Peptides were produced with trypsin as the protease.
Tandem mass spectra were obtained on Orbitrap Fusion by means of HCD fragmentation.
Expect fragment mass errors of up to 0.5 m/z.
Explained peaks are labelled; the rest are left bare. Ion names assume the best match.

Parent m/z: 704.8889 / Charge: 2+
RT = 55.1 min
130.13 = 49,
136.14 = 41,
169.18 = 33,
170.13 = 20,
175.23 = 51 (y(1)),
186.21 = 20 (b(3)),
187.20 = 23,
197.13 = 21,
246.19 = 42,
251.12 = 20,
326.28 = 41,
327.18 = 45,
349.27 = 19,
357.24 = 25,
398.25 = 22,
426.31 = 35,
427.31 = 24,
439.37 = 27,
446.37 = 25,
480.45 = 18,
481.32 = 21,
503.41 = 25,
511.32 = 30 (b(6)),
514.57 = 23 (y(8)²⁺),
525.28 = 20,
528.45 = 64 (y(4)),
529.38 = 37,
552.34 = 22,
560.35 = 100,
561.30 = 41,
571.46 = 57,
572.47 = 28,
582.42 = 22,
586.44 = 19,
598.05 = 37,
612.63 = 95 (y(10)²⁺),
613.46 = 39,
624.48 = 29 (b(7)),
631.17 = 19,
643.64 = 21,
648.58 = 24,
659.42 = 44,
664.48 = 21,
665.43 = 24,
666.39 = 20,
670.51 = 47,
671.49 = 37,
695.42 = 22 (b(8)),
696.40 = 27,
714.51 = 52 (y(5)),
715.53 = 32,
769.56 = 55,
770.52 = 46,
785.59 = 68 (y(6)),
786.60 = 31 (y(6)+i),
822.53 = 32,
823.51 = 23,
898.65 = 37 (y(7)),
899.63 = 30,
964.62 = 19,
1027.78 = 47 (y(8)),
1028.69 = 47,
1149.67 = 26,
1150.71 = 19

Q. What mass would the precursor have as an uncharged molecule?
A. Applying (m/z − 1.00728) × 2 yields 1407.763 Da.

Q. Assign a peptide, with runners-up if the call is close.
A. GGAPVEIAWPQKR - 0.99

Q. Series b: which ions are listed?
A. b3, b6, b7 and b8.

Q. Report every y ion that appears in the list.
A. y1, y4, y5, y6, y7, y8 and y10.